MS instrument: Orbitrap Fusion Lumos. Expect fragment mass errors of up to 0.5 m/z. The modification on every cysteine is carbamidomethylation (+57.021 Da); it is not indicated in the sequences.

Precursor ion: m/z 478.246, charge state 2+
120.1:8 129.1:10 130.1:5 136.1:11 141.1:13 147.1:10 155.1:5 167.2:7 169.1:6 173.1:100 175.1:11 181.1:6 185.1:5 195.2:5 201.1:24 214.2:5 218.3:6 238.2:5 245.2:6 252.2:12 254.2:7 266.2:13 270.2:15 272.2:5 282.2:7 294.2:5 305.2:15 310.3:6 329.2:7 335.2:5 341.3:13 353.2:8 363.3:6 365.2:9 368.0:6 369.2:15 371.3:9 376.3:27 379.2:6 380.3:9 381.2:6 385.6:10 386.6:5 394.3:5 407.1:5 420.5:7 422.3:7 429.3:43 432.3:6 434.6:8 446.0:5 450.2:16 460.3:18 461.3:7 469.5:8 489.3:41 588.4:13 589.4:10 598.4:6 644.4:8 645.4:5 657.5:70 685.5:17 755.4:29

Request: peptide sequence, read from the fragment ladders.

Neutral mass 954.477 Da (precursor m/z 478.246, 2+).

Starting from water plus a proton (19.018), the y series reads from the C-terminus:
y1 147.1: +128.1 = K/Q
y2 218.3: +71.2 = A
y3 305.2: +86.9 = S
y4 376.3: +71.1 = A
y5 489.3: +113.0 = L/I
y6 588.4: +99.1 = V
y ion 755.4: +167.0 = residues not identified by this step
The whole peptide (MH+) lies 200.1 above the last y ion, matching a gap that may be A + E, or L/I + S, or T + V (this step gives no order)

Result: [200.1][167.0]VLASA(K/Q), incomplete where a mass is shown. Leu and Ile weigh the same, so both are written L.

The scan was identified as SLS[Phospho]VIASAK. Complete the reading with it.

Gap 200.1 -> SL (200.116)
Gap 167.0 -> S[Phospho] (166.998)
Its calculated mass is 954.479 Da, and the precursor gives 954.477.

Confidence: almost certain, 99%
Peak assignments: y1-H2O at 129.1, y1 at 147.1, a2 at 173.1, b2 at 201.1, y2 at 218.3, y5++ at 245.2, b3-H3PO4 at 270.2, y3 at 305.2, b4-H3PO4 at 369.2, y4 at 376.3, precursor-H3PO4++ at 429.3, y5 at 489.3, y6 at 588.4, y7-H3PO4 at 657.5, y7 at 755.4